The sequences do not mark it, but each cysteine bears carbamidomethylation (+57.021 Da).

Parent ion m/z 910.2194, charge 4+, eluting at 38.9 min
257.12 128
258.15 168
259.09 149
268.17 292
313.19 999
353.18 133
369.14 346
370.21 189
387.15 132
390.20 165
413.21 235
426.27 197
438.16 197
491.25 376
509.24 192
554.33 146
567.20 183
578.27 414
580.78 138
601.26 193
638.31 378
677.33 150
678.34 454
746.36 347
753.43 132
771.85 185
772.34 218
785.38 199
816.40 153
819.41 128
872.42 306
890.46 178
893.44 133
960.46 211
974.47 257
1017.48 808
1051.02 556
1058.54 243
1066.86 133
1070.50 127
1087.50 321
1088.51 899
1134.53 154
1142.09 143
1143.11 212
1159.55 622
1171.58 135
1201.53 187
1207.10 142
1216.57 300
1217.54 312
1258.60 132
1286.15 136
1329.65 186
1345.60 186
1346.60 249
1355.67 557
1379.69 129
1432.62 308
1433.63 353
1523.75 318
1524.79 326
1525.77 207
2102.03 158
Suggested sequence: LAQIQQAQTSGVAAAVPHSGGAAPAPVAAGGSFQQHEK
Probability: 90%
Runners-up: none
PTMs: none
Molecular formula: C157H249N49O51
Precursor mass error: +2.4 ppm
Share of listed intensity explained: 47%
Order taken from the database: L1-Q3, Q6-A7, Q8-V12, A14-V16, P17-A23, P24-A25, G31-S32, F33-Q35, H36-K38
Annotation:
257.12	int. QQ
258.15	y2-H2O
268.17	int. AVP
313.19	b3
370.21	int. QIQ
413.21	y3
426.27	b4
509.24	y9++
554.33	b5
678.34	y13++
753.43	b7
816.40	y6
960.46	y8
1017.48	y9
1051.02	y22++
1070.50	y10-H2O
1088.51	y10
1142.09	b25++
1159.55	y11
1171.58	y25++
1207.10	y26++
1258.60	y12
1355.67	y13
1523.75	y15
Likely co-fragmented peptide: EEQSEENTSFFTNEK, charge 2, m/z 909.89; its peaks: b2 259.09, b3 387.15, y3 390.20, y4 491.25, y5 638.31, y6 785.38, y7 872.42, y9 1087.50, y11 1345.60, y12 1432.62

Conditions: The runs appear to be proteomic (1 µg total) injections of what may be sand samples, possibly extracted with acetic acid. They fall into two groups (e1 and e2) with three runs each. Apparently 1 µg total protein injected on a Q Exactive with a 12 cm column at room temperature; acetic acid may have been used in extraction. Cleaved with trypsin. Ions fragmented via HCD.